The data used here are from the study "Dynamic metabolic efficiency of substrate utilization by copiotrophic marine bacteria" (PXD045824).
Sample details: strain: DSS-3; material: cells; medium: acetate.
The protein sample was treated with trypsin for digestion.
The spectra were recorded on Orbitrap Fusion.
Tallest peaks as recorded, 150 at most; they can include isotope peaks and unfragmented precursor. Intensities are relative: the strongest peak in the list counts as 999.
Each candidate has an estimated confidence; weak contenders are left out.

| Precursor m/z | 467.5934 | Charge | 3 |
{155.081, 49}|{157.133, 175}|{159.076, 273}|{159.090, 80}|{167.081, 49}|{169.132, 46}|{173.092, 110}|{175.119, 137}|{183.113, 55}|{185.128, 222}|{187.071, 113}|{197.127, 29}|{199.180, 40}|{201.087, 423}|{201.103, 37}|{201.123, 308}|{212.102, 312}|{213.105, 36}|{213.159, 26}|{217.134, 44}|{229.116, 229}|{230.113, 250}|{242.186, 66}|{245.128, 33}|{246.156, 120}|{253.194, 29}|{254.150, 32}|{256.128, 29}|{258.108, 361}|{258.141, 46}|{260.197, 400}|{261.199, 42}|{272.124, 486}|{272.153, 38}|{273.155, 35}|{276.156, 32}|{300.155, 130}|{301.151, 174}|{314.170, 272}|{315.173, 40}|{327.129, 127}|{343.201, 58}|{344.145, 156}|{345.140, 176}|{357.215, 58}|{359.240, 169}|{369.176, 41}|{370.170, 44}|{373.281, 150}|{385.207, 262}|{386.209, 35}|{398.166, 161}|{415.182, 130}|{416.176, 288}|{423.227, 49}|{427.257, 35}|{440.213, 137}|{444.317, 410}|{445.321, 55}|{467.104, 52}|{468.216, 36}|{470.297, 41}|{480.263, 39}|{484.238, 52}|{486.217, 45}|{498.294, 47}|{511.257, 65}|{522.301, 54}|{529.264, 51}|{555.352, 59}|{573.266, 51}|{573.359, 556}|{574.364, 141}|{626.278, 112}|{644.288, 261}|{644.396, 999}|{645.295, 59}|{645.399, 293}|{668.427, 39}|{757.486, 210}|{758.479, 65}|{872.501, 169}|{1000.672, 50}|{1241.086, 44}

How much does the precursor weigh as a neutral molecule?
(m/z − 1.00728) × 3 = 1399.758 Da.

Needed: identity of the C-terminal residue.
Lysine, symbol K.

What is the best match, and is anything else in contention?
ASAADLDLAEALLK
ID confidence: confident, 99%
Also possible: none

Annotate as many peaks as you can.
157.13 [int LA-28] | 159.08 [b2] | 173.09 [int AE-28] | 185.13 [int LA] | 187.07 [int AD] | 201.09 [int AE] | 201.12 [int DL-28] | 212.10 [b3-18] | 213.11 [b3-18 13C] | 229.12 [int DL] | 230.11 [b3] | 242.19 [y2-18] | 258.11 [int AAD] | 260.20 [y2] | 261.20 [y2 13C] | 272.12 [int AEA] | 273.16 [a4] | 300.16 [int ADL] | 301.15 [b4] | 314.17 [int LAE] | 315.17 [int LAE 13C] | 344.15 [int DLD] | 345.14 [int SAAD] | 373.28 [y3] | 385.21 [int LAEA] | 386.21 [int LAEA 13C] | 398.17 [b5-18] | 415.18 [int ADLD] | 416.18 [b5] | 427.26 [int EALL] | 444.32 [y4] | 445.32 [y4 13C] | 529.26 [b6] | 555.35 [y5-18] | 573.36 [y5] | 574.36 [y5 13C] | 626.28 [b7-18] | 644.29 [b7] | 644.40 [y6] | 645.30 [b7 13C] | 645.40 [y6 13C] | 757.49 [y7] | 872.50 [y8]

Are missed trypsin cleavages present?
No missed sites.